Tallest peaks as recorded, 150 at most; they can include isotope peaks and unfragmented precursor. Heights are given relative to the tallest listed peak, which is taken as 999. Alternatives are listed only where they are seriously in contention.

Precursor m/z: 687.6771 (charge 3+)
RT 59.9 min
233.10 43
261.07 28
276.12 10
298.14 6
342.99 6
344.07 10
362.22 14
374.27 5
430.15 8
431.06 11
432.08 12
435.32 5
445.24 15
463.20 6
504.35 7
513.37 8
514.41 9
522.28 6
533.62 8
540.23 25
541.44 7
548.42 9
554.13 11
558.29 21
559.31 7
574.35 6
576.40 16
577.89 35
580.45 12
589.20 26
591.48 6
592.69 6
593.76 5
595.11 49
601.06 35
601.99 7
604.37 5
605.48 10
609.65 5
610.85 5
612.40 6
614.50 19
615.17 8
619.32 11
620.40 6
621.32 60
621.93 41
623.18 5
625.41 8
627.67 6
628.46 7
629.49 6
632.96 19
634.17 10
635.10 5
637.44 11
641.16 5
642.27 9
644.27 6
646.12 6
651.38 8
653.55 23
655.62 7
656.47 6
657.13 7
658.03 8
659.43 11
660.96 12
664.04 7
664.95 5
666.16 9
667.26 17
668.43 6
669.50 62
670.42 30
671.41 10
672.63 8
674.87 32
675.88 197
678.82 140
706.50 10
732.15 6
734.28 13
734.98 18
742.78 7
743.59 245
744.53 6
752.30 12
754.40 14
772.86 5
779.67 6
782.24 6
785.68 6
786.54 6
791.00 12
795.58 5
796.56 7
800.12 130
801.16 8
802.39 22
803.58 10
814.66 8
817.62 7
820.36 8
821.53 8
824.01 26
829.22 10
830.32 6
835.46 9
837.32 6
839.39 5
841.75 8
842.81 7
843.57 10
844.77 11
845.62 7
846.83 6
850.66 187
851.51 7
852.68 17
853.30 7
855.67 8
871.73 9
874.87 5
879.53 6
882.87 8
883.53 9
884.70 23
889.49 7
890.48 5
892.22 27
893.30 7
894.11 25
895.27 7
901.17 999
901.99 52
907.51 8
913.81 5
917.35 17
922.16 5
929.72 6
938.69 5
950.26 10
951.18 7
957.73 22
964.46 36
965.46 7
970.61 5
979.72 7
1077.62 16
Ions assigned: a2 = 233.10; b2 = 261.07; b5-H2O = 558.29; b5-H2O+i = 559.31; y9(2+) = 577.89; y10(2+) = 621.32; y11(2+) = 678.82; y12(2+) = 743.59; y13(2+) = 800.12; b7-H2O = 802.39; b7-H2O+i = 803.58; y14(2+) = 850.66; y15(2+) = 901.17; y16(2+) = 957.73
Leading candidate: FITTLEDSPYFKDVETR (almost certain)
Error: -0.4 ppm
Cleavages seen: 8 of 16
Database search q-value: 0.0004
Precursor neutral mass: 2060.009 Da

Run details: Recorded for this sample: run type: fraction series; organism: Methanosaeta and Candidatus Velamenicoccus archaeovorus (enrichment culture); material: cells; medium: methanogenic medium with limonene as carbon source; extract: 10 000 S pellet (10kS cells); fraction: gel slice 01. The digesting enzyme was trypsin. Precursors were fragmented using CID; instrument: LTQ Orbitrap Velos. Fragment m/z values are accurate only to about 0.5.